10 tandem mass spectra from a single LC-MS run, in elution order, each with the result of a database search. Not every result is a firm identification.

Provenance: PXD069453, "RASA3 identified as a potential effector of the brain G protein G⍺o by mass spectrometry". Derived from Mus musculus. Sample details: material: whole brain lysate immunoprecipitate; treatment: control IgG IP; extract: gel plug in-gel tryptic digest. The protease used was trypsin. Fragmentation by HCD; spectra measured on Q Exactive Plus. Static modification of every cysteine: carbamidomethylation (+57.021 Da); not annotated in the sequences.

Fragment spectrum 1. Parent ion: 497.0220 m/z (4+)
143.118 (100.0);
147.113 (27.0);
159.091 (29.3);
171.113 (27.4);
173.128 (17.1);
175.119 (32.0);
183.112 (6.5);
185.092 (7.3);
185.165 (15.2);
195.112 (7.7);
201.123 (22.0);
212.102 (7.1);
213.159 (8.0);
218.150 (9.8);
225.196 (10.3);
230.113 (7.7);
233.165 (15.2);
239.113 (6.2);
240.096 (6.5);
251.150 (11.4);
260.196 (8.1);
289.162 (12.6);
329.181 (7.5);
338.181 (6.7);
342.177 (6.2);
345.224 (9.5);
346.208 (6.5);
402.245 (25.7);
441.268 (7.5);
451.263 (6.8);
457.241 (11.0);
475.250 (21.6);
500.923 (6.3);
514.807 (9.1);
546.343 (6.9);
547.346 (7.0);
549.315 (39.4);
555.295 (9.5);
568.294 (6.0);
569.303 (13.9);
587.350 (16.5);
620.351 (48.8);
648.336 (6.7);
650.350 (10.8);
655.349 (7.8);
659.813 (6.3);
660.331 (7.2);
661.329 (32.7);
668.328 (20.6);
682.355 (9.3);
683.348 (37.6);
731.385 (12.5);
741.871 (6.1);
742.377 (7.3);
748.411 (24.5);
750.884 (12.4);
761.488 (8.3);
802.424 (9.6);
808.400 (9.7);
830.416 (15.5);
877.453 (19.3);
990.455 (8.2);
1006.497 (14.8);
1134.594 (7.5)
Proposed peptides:
- AVLSLHTQKEEQAFLNR with an M+1 precursor (confidence 99%)
Mods: none | Observed mass: 1984.059 Da (M+1 peak)
Peak labels: a2 (143.118); b2 (171.113); internal-LS-CO (173.128); y1 (175.119); internal-LS-H2O (183.112); internal-VL-CO (185.165); internal-LS (201.123); internal-TQ-H2O (212.102); internal-VL (213.159); internal-TQ (230.113); internal-HT (239.113); internal-LH (251.150); y2 (289.162); internal-SLH (338.181); y3 (402.245); y12³⁺ (500.923); y4 (549.315); y5 (620.351); y11²⁺ (682.355); y6-NH3 (731.385); y12-H2O²⁺ (741.871); y12-H2O²⁺ iso1 (742.377); y6 (748.411); y12²⁺ (750.884); y7 (877.453); y8 (1006.497); y9 (1134.594)

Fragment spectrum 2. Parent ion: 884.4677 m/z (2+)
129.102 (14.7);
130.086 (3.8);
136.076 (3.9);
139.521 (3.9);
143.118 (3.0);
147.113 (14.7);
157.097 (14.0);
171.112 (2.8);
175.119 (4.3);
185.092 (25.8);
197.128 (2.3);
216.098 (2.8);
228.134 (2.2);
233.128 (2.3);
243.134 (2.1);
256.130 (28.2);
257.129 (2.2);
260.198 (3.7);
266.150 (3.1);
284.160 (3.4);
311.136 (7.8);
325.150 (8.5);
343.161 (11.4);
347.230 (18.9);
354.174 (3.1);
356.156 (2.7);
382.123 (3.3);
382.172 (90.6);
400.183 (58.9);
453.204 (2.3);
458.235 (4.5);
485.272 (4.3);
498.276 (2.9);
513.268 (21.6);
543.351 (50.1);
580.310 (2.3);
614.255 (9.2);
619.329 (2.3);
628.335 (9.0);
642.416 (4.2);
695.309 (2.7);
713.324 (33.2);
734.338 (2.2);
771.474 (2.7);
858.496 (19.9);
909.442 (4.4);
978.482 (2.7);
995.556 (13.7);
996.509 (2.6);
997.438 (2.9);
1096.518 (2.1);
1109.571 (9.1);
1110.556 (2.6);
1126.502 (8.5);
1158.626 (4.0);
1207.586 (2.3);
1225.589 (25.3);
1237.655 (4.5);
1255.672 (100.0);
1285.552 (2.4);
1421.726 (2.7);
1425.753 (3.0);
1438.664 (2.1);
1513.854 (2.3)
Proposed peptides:
- [Delta:H(2)C(2)]-SAASGIPYHSEVPVSLK (confidence 90%)
Mods: an acetaldehyde adduct on the N-terminus | Observed mass: 1766.921 Da
Peak labels: y1-H2O (129.102); y1-NH3 (130.086); imm. Y (136.076); internal-GI-CO (143.118); y1 (147.113); a2 (157.097); internal-GI (171.112); b2 (185.092); internal-VP (197.128); internal-ASG (216.098); a3 (228.134); b3 (256.130); y2 (260.198); internal-PVS-H2O (266.150); internal-PVS (284.160); b4-H2O (325.150); b4 (343.161); y3 (347.230); b5-H2O (382.172); b5 (400.183); a6 (485.272); y9²⁺ (498.276); b6 (513.268); y5 (543.351); internal-PYHSE (614.255); y11-H2O²⁺ (619.329); y11²⁺ (628.335); y6 (642.416); internal-PYHSEV (713.324); y8 (858.496); y9 (995.556); y10 (1158.626); b12-H2O (1207.586); b12 (1225.589); y11-H2O (1237.655); y11 (1255.672); b14 (1421.726)

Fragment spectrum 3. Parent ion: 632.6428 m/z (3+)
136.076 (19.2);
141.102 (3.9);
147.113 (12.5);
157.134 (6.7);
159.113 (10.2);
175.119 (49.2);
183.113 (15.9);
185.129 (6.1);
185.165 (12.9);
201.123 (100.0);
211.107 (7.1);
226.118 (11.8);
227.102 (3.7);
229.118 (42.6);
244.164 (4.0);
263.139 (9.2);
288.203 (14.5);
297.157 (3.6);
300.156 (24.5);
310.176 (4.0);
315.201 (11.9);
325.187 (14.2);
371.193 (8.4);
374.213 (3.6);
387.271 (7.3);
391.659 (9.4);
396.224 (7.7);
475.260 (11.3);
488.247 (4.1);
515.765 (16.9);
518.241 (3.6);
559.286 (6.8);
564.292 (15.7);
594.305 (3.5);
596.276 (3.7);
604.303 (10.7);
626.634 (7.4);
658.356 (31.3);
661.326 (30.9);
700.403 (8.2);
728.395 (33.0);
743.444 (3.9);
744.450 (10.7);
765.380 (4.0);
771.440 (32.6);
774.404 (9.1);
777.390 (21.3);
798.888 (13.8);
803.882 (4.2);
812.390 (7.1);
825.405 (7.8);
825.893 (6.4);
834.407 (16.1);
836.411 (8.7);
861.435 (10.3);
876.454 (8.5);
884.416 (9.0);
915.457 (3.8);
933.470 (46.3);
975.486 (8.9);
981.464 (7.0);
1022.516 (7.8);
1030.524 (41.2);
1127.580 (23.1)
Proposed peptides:
- DLAALGDKVNSLGETAQR, carrying a calcium ion in place of two protons (+37.947 Da) at an undetermined site (confidence 90%)
Observed mass: 1894.907 Da
Peak labels: internal-LA-CO (157.134); y1 (175.119); internal-LA (185.129); a2 (201.123); b2-H2O (211.107); b2 (229.118); b3 (300.156); b4 (371.193); y3 (374.213); y4 (475.260); y9²⁺ (488.247); b10²⁺ (518.241); y17³⁺ (594.305); y5 (604.303); p-H2O³⁺ (626.634); y6 (661.326); y7 (774.404); y15²⁺ (798.888); y16-H2O²⁺ (825.405); y16-NH3²⁺ (825.893); y16²⁺ (834.407); y8 (861.435); y9 (975.486)

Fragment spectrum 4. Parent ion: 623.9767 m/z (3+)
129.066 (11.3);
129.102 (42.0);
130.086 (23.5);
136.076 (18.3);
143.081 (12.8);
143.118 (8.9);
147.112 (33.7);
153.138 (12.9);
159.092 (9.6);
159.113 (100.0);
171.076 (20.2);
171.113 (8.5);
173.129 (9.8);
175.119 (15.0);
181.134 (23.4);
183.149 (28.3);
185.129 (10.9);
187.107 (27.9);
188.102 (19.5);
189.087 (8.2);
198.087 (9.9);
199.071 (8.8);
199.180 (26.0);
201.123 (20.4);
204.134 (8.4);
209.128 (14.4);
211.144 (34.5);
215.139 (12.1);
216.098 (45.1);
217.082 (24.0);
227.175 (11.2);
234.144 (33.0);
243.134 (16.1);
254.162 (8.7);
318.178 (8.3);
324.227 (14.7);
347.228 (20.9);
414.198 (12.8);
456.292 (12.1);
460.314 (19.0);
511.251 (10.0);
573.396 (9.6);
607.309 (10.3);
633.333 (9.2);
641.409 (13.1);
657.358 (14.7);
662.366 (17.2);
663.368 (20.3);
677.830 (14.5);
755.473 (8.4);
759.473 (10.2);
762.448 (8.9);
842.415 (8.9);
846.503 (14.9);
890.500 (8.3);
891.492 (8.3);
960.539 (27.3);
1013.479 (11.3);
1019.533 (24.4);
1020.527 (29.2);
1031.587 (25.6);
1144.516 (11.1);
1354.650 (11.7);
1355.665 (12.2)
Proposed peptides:
- SVSELPIMHQDW[Oxidation]LNGK (confidence 70%)
Observed mass: 1868.908 Da
Peak labels: y1-H2O (129.102); y1-NH3 (130.086); y1 (147.112); imm. W (159.092); a2 (159.113); b2 (187.107); y2 (204.134); y3 (318.178); internal-LPI (324.227); y5 (633.333); y11²⁺ (677.830); y14²⁺ (842.415); y8 (1013.479); y9 (1144.516); y11 (1354.650); y11 iso1 (1355.665)

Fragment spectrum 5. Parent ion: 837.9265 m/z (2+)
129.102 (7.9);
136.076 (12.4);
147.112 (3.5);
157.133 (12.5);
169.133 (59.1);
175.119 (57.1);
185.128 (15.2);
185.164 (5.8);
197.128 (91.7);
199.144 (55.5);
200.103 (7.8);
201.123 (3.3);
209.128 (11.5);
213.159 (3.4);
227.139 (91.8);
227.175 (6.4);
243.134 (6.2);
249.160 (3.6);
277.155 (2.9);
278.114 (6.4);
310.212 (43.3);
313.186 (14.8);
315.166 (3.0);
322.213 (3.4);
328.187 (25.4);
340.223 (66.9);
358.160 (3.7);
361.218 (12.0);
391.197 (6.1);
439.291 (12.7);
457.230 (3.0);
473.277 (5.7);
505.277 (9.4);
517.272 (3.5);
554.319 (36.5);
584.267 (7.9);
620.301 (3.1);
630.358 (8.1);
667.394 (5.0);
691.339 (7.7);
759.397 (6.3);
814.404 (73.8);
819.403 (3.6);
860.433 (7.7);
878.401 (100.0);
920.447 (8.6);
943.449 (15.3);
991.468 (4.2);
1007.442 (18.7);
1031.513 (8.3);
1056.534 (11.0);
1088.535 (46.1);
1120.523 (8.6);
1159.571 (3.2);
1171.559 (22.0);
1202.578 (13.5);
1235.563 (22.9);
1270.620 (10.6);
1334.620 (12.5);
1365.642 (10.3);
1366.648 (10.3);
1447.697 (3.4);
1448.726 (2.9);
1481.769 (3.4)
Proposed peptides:
- [Delta:H(2)C(2)]-AVIYNPATQADWTAK (confidence 90%)
Mods: an acetaldehyde adduct on the N-terminus | Observed mass: 1673.838 Da
Peak labels: y1-H2O (129.102); imm. Y (136.076); y1 (147.112); a2 (169.133); b2 (197.128); y2-NH3 (201.123); b3 (310.212); internal-IYN (391.197); b4 (473.277); y4 (505.277); internal-PATQAD (584.267); y5 (620.301); y6 (691.339); y7 (819.403); y8 (920.447); y10 (1088.535); y11 (1202.578); y12 (1365.642); y12 iso1 (1366.648)

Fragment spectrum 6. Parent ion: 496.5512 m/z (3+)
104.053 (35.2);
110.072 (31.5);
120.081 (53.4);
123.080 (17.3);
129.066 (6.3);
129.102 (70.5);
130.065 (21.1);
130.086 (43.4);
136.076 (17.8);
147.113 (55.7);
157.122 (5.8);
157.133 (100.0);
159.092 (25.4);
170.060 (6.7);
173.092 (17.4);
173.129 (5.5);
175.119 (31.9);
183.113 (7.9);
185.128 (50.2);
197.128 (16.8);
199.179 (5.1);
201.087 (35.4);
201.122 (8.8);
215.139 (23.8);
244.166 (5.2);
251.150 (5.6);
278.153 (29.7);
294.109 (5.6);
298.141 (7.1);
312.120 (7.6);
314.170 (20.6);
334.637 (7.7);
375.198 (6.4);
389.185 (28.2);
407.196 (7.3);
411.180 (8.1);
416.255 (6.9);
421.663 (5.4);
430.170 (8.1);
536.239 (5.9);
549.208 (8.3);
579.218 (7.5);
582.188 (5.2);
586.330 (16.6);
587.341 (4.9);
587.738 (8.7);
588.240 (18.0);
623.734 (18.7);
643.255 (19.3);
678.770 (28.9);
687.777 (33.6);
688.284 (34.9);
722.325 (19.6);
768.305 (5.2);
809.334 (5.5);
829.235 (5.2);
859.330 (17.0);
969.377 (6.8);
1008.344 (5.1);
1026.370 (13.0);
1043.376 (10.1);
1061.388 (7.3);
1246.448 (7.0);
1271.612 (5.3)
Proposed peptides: not identified
Observed mass: 1486.632 Da

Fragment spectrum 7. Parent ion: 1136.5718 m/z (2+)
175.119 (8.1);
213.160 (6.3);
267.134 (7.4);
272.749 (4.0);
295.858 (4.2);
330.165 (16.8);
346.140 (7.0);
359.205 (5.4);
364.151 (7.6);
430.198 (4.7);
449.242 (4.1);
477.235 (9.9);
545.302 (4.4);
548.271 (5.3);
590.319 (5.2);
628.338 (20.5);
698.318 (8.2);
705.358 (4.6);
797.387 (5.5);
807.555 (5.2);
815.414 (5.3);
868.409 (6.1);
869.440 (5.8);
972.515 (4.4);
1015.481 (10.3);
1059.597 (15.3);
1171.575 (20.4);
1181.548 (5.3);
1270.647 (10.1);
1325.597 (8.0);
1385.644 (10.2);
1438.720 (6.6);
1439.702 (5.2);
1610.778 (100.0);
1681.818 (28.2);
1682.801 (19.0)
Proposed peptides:
- FSELLAPQDVGVFYGSTTPSR with an M+1 precursor (confidence 99%)
Mods: none | Observed mass: 2271.129 Da (M+1 peak)
Peak labels: y1 (175.119); internal-SEL (330.165); b3-H2O (346.140); y3 (359.205); b3 (364.151); a4 (449.242); b4 (477.235); b5 (590.319); y7 (705.358); y15-NH3²⁺ (797.387); y8 (868.409); b8-NH3 (869.440); y9 (1015.481); y11 (1171.575); y12 (1270.647); y15 (1610.778); y16 (1681.818)

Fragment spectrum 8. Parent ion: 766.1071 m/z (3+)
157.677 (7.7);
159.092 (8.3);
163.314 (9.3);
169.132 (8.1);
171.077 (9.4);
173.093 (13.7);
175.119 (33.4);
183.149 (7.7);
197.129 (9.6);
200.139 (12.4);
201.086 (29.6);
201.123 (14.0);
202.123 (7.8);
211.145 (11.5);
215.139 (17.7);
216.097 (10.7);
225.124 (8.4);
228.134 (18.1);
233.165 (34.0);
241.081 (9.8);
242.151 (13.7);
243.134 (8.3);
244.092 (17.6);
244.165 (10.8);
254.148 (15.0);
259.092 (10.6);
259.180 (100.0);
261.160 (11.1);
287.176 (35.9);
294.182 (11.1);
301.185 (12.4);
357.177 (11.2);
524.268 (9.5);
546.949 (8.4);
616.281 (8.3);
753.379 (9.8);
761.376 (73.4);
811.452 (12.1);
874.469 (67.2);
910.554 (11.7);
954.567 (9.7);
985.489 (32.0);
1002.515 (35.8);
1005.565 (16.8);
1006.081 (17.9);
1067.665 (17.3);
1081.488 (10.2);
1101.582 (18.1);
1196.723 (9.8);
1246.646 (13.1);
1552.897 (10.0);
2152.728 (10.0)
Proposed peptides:
- [Delta:H(2)C(2)]-LFTTVRPLIQVQLSEEQIR (confidence 80%)
Observed mass: 2295.299 Da
Peak labels: y1 (175.119); internal-PL-CO (183.149); internal-QV-CO (200.139); internal-TV (201.123); internal-PL (211.145); internal-QV (228.134); internal-EE-H2O (241.081); internal-IQ (242.151); internal-EE (259.092); a2 (259.180); b2 (287.176); y6 (761.376); y7 (874.469); b8 (954.567); y8-NH3 (985.489); y8 (1002.515); y17²⁺ (1005.565); b9 (1067.665); y9 (1101.582); y13 (1552.897)

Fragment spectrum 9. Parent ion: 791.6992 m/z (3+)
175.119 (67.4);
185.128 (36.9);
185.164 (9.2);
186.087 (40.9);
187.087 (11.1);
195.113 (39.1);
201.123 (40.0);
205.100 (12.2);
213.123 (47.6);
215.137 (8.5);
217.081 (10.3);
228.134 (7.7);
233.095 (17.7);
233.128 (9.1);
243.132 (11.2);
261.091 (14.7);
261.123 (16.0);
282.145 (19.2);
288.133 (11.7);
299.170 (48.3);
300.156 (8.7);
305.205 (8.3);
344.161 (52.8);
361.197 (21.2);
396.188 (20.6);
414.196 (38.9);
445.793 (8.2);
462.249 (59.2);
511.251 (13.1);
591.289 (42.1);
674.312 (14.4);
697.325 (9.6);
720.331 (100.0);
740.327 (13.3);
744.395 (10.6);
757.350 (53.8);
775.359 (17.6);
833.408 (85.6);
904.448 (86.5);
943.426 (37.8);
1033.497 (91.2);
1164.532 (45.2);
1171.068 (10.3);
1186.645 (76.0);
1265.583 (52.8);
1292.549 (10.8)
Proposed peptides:
- [Acetyl]-VASNPYTWFTMEALEETWR (confidence 90%)
Mods: acetylation on the N-terminus | Observed mass: 2372.076 Da
Peak labels: y1 (175.119); a2 (185.128); b2-H2O (195.113); internal-TM-CO (205.100); b2 (213.123); internal-LE-CO (215.137); internal-TM (233.095); internal-PY-CO (233.128); internal-LE (243.132); internal-ME (261.091); internal-PY (261.123); b3-H2O (282.145); internal-TW (288.133); b3 (300.156); y2 (361.197); b4-H2O (396.188); b4 (414.196); y3 (462.249); b5 (511.251); y4 (591.289); b6 (674.312); y5 (720.331); b7-H2O (757.350); b7 (775.359); y6 (833.408); y7 (904.448); b8-H2O (943.426); y8 (1033.497); y9 (1164.532); y10 (1265.583)

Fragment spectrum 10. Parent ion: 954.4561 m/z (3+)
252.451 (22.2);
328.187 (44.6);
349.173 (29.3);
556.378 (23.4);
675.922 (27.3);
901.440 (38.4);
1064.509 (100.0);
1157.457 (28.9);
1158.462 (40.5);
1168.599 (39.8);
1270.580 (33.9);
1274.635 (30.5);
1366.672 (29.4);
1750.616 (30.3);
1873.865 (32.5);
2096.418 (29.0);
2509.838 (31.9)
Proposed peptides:
- KGEWSEALYPLLTTLTDCVAMMSDK with an M+2 precursor (confidence 60%)
Observed mass: 2860.346 Da (M+2 peak)
Peak labels: y3 (349.173); b8 (901.440); b9 (1064.509); y10 (1157.457); y10 iso1 (1158.462); b11 (1274.635)